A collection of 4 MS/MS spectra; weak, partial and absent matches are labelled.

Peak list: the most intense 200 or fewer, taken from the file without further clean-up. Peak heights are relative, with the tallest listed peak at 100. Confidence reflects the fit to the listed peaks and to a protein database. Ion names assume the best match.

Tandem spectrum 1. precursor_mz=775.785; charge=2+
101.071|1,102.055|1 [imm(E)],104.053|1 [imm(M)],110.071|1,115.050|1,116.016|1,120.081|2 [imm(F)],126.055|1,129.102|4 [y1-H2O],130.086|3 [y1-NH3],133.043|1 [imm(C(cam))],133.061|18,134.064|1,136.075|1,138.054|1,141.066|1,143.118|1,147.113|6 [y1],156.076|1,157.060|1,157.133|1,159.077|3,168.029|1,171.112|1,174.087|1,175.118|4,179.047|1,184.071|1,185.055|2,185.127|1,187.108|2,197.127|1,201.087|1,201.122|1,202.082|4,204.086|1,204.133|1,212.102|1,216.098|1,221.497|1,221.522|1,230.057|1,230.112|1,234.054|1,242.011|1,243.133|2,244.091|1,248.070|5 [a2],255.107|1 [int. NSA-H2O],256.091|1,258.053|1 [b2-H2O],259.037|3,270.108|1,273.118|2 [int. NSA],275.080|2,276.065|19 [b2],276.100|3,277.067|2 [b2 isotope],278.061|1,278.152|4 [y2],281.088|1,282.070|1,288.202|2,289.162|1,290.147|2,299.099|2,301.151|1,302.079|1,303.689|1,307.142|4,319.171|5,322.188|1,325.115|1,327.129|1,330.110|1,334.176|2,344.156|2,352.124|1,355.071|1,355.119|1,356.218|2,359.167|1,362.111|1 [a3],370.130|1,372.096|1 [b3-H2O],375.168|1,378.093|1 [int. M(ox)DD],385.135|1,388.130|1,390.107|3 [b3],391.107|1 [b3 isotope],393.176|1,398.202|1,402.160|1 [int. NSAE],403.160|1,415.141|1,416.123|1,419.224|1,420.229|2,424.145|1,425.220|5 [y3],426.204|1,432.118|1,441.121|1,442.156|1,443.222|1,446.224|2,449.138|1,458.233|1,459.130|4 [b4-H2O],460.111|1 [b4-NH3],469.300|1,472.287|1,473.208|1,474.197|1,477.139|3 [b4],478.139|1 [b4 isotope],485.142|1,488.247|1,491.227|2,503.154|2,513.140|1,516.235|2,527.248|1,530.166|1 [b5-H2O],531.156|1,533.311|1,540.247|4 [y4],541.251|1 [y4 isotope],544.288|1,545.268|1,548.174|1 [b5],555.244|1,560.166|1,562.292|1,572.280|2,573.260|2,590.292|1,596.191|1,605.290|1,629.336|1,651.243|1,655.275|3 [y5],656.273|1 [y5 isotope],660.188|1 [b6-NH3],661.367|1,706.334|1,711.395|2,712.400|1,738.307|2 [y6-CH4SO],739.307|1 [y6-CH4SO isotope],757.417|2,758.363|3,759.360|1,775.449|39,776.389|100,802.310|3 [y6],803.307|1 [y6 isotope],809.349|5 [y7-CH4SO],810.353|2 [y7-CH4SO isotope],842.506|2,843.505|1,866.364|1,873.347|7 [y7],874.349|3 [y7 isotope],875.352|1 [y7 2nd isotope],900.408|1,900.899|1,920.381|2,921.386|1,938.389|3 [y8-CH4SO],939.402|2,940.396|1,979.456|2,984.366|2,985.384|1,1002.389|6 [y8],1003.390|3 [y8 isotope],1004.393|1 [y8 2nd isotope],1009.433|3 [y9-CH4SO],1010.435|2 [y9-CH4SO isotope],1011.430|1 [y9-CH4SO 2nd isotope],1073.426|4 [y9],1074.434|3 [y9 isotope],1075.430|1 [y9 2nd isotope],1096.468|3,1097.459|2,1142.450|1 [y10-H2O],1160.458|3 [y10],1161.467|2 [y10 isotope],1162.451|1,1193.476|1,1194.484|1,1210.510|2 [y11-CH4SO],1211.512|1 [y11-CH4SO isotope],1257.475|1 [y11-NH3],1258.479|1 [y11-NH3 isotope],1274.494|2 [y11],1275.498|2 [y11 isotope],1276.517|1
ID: DC(cam)NSAEAM(ox)DDFMK with an M+1 precursor
Confidence: near certain
Also possible: none
Molecular formula: C60H92N16O26S3
Intensity explained: 32%
Bond coverage: 11 of 12
Source protein: 6-phosphofructo-2-kinase/fructose-2,6-bisphosphatase 3 (PFKFB3, Q16875)

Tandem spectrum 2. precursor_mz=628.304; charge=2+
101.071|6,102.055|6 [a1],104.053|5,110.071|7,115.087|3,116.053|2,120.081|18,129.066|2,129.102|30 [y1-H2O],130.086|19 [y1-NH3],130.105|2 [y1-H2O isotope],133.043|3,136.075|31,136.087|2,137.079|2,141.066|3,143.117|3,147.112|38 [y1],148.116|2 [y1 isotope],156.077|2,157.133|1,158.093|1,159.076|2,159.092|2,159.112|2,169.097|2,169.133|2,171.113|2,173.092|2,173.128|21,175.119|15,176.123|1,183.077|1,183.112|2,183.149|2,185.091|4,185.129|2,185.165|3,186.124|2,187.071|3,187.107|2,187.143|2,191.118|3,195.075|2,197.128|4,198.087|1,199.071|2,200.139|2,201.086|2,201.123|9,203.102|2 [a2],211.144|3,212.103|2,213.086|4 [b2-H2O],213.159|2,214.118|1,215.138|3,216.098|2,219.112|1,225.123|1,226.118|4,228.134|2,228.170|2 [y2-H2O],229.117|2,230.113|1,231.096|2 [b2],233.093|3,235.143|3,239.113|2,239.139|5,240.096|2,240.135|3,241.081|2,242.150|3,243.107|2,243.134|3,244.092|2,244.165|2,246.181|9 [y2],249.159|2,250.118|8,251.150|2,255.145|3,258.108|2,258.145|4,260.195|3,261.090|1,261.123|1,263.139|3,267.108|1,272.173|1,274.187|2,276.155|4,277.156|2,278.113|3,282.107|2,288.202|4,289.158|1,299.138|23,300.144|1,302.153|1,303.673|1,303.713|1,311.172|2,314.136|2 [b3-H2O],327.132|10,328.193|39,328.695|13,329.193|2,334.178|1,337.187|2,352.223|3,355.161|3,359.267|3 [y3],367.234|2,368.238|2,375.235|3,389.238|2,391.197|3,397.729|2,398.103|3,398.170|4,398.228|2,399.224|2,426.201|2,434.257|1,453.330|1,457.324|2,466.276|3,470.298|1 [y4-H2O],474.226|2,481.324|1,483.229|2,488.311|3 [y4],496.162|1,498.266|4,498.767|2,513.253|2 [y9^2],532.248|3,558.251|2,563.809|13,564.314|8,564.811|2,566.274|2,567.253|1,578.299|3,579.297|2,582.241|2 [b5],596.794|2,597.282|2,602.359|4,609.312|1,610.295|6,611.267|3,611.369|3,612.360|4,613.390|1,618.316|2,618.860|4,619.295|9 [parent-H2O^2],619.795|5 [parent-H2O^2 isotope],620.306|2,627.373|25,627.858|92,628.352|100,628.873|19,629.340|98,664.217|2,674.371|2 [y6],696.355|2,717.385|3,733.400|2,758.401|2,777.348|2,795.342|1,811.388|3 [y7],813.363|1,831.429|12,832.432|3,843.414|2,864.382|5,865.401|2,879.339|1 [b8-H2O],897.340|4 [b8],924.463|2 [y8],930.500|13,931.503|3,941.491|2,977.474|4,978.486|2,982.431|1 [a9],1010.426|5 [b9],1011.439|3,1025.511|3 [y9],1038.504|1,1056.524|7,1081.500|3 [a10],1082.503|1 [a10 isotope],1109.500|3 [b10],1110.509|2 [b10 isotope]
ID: ETTIDGEELVK, carrying a sodium ion in place of a proton (+21.982 Da) at an undetermined site
Confidence: very likely
Also possible: none
Source protein: Kinesin-like protein KIF11 (KIF11, P52732)

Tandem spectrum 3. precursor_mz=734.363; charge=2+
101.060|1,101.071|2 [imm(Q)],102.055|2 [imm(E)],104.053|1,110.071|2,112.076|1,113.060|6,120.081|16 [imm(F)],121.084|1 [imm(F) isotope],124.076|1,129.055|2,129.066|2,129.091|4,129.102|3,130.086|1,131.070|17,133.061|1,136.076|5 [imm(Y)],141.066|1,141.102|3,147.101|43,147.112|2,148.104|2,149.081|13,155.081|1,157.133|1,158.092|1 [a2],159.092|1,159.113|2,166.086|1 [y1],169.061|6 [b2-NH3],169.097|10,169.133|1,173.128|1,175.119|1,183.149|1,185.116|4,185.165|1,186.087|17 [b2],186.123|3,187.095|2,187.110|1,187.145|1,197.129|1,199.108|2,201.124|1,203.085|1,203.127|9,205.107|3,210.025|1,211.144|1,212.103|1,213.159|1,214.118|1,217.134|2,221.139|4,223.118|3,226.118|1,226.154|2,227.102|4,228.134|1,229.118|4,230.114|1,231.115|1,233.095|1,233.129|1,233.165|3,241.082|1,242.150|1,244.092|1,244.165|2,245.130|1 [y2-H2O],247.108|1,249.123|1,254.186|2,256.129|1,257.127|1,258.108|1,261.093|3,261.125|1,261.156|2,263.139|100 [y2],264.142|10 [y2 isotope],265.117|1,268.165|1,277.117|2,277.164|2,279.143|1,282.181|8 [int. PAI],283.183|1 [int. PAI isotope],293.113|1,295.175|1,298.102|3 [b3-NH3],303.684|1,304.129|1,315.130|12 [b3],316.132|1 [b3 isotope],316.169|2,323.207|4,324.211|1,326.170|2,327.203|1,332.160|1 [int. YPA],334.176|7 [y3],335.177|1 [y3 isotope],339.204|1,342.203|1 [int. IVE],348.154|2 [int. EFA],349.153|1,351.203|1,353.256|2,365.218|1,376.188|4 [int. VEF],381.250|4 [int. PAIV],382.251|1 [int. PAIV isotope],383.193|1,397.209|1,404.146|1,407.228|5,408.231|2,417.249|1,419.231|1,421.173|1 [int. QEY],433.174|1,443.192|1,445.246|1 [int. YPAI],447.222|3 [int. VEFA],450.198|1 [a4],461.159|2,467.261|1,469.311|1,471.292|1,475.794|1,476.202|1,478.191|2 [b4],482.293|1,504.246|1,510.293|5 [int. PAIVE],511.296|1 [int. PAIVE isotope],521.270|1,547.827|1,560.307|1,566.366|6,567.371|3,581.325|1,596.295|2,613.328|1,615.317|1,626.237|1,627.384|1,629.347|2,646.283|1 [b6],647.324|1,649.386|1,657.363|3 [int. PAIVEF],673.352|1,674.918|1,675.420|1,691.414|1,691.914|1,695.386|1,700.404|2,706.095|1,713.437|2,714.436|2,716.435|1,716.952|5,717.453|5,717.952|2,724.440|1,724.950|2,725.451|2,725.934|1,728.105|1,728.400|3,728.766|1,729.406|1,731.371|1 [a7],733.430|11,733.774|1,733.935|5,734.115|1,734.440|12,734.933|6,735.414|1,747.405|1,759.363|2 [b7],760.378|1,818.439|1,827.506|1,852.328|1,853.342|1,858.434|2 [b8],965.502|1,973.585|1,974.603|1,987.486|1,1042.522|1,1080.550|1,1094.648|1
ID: GQEYPAIVEFAPF
Confidence: near certain
Also possible: none
Molecular formula: C71H98N14O20
Intensity explained: 39%
Bond coverage: 9 of 12
Source protein: Regulator of nonsense transcripts 3B (UPF3B, Q9BZI7)
Cleavage: one end was not made by the enzyme

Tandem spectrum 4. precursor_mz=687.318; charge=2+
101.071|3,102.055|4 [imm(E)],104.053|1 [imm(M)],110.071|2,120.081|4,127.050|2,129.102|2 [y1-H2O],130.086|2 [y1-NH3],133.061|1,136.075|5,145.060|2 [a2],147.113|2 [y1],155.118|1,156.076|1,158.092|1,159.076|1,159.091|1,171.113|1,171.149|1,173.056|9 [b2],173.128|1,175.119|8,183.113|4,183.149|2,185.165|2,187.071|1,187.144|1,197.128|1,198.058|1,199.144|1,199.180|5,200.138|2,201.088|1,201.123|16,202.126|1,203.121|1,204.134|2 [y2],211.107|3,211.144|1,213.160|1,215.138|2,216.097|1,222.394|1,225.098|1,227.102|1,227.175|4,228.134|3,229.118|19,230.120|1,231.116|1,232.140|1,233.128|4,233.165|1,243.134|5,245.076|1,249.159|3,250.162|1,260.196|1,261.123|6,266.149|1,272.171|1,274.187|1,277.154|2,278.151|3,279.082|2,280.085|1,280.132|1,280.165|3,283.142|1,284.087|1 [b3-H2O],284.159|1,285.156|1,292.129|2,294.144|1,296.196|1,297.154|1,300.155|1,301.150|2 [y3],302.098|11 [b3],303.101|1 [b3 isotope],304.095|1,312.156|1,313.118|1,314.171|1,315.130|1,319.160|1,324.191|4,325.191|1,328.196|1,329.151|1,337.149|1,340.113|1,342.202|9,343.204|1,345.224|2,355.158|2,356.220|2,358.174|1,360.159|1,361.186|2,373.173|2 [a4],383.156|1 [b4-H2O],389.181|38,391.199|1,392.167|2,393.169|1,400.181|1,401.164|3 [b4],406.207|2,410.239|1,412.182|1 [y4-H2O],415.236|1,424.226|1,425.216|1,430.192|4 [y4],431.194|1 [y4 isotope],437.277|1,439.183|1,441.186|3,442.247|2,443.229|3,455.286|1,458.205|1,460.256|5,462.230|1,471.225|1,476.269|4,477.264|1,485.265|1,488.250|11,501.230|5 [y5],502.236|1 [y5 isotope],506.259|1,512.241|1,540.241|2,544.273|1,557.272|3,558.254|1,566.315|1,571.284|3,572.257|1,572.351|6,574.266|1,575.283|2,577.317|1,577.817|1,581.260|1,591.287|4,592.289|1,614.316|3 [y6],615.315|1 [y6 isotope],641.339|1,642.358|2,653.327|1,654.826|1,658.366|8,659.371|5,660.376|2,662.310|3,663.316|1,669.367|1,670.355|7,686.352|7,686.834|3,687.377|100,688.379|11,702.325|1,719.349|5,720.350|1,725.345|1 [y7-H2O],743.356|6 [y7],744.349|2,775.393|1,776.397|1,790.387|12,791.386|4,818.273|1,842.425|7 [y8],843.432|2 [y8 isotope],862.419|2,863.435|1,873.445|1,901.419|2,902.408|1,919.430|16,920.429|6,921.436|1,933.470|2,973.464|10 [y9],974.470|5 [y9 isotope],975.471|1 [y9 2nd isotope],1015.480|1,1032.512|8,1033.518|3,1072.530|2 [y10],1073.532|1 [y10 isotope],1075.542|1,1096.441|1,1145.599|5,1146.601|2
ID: GDEVMVELAEN(-nh3)GK
Confidence: likely
Also possible: none

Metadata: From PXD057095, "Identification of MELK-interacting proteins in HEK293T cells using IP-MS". Derived from Homo sapiens. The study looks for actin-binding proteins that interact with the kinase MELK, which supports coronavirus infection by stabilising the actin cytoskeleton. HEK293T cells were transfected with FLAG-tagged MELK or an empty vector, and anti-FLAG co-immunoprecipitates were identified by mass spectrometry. Conditions of this sample: strain: HEK293T; material: cell lysate; extract: anti-FLAG immunoprecipitate, 3×FLAG peptide eluate; time: 48 h after transfection. Proteolysis was carried out with trypsin. Instrument: Q Exactive HF, HCD.